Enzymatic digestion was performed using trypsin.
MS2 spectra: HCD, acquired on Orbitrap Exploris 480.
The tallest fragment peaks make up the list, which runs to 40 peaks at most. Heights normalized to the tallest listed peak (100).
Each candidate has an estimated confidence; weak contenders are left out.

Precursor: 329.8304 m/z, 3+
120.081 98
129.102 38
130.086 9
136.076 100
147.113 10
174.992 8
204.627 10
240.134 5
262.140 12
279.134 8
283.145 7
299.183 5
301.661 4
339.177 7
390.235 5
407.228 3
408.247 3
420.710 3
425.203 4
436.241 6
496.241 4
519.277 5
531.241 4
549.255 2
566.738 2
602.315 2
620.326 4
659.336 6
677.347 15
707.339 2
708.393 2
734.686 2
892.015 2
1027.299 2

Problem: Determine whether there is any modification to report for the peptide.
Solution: None.

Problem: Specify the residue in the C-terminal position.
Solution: Lysine, K.

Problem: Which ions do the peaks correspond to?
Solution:
y1 +K 147.113
y2 +D 262.140
y3 +K 390.235
y4 +E 519.277
y5 +T 620.326
y6 +G 677.347
y6 2+ 339.177
y7 2+ +Y 420.710
y1-H2O 129.102
y1-NH3 130.086
y5-H2O 602.315
y5-H2O 2+ 301.661
y6-H2O 659.336
a2 283.145
imm. F 120.081
imm. Y 136.076

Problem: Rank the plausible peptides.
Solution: FYGTEKDK [high, 99%]

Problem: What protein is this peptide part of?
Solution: X-ray repair cross-complementing protein 6 (XRCC6, P12956), residues 87 to 94.

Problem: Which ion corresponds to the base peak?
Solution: The ion at m/z 136.076 is imm. Y, corresponding to the immonium ion of tyrosine.

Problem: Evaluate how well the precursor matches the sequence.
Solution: The calculated m/z comes out at 329.8309, for an error of -1.6 ppm.